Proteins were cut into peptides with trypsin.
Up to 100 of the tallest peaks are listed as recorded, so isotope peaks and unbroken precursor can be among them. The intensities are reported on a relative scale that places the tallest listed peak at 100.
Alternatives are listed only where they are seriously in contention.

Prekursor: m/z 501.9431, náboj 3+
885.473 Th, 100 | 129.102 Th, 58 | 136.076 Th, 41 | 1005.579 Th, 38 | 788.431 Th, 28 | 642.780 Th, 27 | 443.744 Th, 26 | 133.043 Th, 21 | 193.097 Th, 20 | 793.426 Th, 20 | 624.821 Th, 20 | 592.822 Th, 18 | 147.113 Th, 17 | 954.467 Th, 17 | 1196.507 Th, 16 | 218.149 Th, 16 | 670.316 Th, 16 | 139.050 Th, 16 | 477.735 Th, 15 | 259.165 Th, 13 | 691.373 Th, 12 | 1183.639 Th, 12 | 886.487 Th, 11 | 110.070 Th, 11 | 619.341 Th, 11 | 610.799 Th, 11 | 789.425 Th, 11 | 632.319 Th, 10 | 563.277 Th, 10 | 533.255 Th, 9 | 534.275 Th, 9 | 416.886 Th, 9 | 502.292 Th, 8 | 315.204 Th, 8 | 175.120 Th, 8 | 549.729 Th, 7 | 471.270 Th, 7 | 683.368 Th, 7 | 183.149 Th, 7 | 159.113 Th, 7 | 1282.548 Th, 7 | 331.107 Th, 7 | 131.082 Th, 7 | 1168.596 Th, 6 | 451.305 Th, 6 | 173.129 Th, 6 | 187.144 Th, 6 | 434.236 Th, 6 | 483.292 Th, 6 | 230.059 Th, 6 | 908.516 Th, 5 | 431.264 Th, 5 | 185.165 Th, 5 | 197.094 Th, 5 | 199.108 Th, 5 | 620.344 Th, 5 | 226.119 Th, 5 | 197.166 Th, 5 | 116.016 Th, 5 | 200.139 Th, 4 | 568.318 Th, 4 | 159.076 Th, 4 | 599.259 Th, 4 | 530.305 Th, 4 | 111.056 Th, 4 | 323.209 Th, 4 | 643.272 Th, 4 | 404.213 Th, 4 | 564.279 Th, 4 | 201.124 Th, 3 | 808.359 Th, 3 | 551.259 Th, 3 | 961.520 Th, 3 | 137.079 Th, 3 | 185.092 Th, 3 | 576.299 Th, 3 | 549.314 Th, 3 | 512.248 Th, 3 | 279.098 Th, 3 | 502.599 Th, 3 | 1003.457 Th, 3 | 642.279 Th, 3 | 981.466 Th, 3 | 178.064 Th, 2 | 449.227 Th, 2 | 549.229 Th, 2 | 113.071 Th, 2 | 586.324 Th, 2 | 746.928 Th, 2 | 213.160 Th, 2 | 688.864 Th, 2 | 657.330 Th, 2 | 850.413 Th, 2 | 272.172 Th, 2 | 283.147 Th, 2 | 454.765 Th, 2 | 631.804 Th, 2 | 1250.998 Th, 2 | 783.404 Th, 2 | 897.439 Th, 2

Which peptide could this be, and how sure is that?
{"KIVYDPPKESATR": 0.99}

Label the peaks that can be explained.
136.076 immonium Y, 137.079 immonium Y 13C, 175.120 y1, 323.209 internal PPK, 434.236 y4, 471.270 b8(2+), 563.277 y5, 564.279 y5 13C, 619.341 b5, 620.344 b5 13C, 691.373 y6, 788.431 y7, 885.473 y8
Probable second peptide in the scan: ASTTGPTASKVPPKAEPAPAK [z=4] - 147.113 y1, 159.076 b2, 218.149 y2, 315.204 y3, 483.292 y5, 683.368 y7, 908.516 y9